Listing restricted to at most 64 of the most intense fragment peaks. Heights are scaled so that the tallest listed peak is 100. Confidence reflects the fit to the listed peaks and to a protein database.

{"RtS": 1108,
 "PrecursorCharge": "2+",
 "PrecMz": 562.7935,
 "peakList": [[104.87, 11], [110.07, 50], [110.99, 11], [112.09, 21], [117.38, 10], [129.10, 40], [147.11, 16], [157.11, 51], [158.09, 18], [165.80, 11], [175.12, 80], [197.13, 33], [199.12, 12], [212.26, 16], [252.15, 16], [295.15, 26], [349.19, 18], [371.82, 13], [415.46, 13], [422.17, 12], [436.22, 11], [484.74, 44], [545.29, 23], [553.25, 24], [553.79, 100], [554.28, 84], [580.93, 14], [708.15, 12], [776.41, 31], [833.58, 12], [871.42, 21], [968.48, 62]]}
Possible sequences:
1. RPPGAAPESSR [fairly confident]
Molecular formula: C46H77N17O16 | Monoisotopic mass: 1123.5734 Da | Explained intensity: 59% | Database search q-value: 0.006 | From protein: Uncharacterized protein C6orf47 homolog (D17h6s53e, Q9Z1R4) | Position in protein: 65-75 | Protein's organism: Mus musculus | Observed mass: 1123.572 Da | Residues whose order the peaks leave open: P3-E8
Peak labels:
175.12 y1 +R
349.19 y3 +SS
871.42 y9
436.22 y9^2
968.48 y10 +P
484.74 y10^2
776.41 b8
157.11 y1-H2O
158.09 y1-NH3
553.79 p-H2O^2
554.28 p-NH3^2
112.09 imm(R-NH3)

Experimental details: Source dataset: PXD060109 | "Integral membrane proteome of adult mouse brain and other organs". Taxon: Mus musculus. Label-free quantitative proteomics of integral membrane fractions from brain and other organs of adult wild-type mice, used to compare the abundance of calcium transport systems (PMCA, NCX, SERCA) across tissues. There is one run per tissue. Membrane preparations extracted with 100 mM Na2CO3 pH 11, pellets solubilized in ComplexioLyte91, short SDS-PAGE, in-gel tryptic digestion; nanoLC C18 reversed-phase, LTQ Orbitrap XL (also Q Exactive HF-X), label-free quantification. Experimental condition: genotype: wild type; material: intestine; extract: integral membrane fraction (carbonate-extracted); time: adult. Protein digestion was performed with trypsin.